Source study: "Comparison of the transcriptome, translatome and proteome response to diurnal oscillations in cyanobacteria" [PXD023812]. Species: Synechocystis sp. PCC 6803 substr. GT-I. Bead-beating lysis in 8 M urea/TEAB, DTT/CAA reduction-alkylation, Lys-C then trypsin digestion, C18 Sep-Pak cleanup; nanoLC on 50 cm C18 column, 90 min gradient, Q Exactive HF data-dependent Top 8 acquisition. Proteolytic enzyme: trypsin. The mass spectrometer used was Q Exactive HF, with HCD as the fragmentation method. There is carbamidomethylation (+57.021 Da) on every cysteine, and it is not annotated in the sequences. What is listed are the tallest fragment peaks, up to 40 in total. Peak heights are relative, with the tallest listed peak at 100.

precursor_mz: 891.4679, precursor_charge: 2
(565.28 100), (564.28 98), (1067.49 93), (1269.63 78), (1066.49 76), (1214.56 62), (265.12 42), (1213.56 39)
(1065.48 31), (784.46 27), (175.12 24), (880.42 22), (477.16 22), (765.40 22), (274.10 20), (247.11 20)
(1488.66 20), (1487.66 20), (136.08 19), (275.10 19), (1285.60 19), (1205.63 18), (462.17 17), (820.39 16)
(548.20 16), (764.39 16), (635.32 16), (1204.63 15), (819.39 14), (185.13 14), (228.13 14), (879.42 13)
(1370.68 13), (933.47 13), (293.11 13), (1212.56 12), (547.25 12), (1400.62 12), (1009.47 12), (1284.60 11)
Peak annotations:
784.46,y8
1269.63,y13
635.32,y13++
1370.68,y14
185.13,b2
Candidate sequences:
1. LAVQTPGESDPAVALADK (0.60)
Neutral mass: 1780.921 Da